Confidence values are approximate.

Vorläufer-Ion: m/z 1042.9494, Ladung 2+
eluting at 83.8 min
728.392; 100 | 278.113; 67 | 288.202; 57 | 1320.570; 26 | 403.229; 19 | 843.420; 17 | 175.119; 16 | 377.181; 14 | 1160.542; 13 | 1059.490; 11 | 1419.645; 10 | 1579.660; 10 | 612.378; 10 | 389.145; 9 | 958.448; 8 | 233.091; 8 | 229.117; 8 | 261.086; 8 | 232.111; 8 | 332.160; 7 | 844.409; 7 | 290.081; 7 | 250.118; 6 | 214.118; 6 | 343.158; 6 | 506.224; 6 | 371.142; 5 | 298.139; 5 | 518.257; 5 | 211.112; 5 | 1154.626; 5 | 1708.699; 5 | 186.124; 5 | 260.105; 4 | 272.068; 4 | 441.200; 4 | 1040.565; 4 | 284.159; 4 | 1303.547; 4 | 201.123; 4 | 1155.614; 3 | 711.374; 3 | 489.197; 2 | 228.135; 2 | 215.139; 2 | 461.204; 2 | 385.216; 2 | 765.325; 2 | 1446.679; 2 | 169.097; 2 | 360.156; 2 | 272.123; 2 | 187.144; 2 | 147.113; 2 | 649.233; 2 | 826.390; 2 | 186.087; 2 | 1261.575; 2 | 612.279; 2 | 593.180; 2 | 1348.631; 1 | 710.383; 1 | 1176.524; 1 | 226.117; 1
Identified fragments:
175.119  y1+ +R
288.202  y2+ +L
403.229  y3+ +D
518.257  y4+ +D
728.392  y6+ +PI
843.420  y7+ +D
958.448  y8+ +D
1059.490  y9+ +T
1160.542  y10+ +T
1320.570  y11+ +C[Carbamidomethyl]
1419.645  y12+ +V
1579.660  y13+ +C[Carbamidomethyl]
1708.699  y14+ +E
278.113  b2+ +YN
377.181  b3+ +V
506.224  b4+ +E
765.325  b6+ +C[Carbamidomethyl]V
385.216  y3-H2O+
710.383  y6-H2O+
826.390  y7-NH3+
1303.547  y11-NH3+
260.105  b2-H2O+
261.086  b2-NH3+
360.156  b3-NH3+
489.197  b4-NH3+
649.233  b5-NH3+
250.118  a2+
186.124  NV-CO internal
201.123  VE-CO internal
214.118  NV internal
229.117  VE internal
272.068  EC[Carbamidomethyl]-H2O internal
290.081  EC[Carbamidomethyl] internal
343.158  NVE internal
441.200  DDPI internal
Candidate sequences: {"YNVEC[Carbamidomethyl]VC[Carbamidomethyl]TTDDPIDDLR": 0.99}
PTMs: carbamidomethylation on C5 and carbamidomethylation on C7
Intensity explained: 81%
Cleavages seen: 14 of 16
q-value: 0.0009
Measured neutral mass: 2083.884 Da
Peptide ends: one end was not made by the enzyme

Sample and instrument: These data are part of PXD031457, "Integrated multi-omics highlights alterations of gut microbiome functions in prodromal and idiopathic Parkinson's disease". Sample conditions: organism: human gut metagenome; material: feces. For digestion, trypsin was used. Instrument: Q Exactive HF.